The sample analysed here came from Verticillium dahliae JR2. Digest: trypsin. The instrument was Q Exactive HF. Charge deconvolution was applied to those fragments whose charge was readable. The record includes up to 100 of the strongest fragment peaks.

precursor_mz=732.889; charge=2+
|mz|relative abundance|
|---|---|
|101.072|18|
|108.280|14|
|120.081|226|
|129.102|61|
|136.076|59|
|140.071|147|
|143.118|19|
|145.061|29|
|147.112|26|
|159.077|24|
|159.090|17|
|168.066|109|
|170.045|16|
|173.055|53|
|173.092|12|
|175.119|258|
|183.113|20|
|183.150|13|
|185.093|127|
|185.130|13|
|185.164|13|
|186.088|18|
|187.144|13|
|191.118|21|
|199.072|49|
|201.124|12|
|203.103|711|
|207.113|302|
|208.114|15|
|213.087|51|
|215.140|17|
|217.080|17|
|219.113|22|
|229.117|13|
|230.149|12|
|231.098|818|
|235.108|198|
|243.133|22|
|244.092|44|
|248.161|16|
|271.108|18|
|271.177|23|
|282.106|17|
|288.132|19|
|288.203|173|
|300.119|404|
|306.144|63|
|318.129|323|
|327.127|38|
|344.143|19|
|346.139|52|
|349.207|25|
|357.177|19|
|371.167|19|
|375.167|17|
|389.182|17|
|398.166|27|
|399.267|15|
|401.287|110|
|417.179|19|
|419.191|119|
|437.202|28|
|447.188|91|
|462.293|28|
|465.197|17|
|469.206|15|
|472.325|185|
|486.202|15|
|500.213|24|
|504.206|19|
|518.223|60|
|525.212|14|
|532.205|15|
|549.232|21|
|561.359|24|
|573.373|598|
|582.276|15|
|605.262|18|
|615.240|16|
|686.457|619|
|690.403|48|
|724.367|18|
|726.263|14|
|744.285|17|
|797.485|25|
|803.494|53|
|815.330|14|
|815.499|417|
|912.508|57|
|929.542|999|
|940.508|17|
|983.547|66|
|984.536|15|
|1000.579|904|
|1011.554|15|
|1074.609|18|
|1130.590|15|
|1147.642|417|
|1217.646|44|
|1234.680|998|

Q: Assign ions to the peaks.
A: 175.119 (y1); 288.203 (y2); 401.287 (y3); 472.325 (y4); 573.373 (y5); 686.457 (y6); 815.499 (y7); 929.542 (y8); 1000.579 (y9); 1147.642 (y10); 1234.680 (y11); 231.098 (b2); 318.129 (b3); 465.197 (b4); 271.177 (y2-17); 797.485 (y7-18); 912.508 (y8-17); 983.547 (y9-17); 1217.646 (y11-17); 213.087 (b2-18); 300.119 (b3-18); 447.188 (b4-18); 518.223 (b5-18); 203.103 (a2); 437.202 (a4); 173.092 (int. TA); 185.130 (int. AL); 186.088 (int. AN); 187.144 (int. LT-28); 191.118 (int. FA-28); 199.072 (int. ES-18); 207.113 (int. SF-28); 215.140 (int. LT); 217.080 (int. ES); 219.113 (int. FA); 235.108 (int. SF); 243.133 (int. EL); 244.092 (int. NE); 306.144 (int. SFA); 357.177 (int. NEL); 120.081 (imm. F); 208.114 (int. SF-28 13C)

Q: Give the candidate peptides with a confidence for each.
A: TESFANELTALLR
ID confidence: high
Other candidates: none in contention

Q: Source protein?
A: Biotin carboxylase (BJF96_g3229, A0AA44WMY0), residues 2238 to 2250 (shared; other genes: 1).

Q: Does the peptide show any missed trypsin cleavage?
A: None.

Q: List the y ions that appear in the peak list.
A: y1, y2, y3, y4, y5, y6, y7, y8, y9, y10 and y11.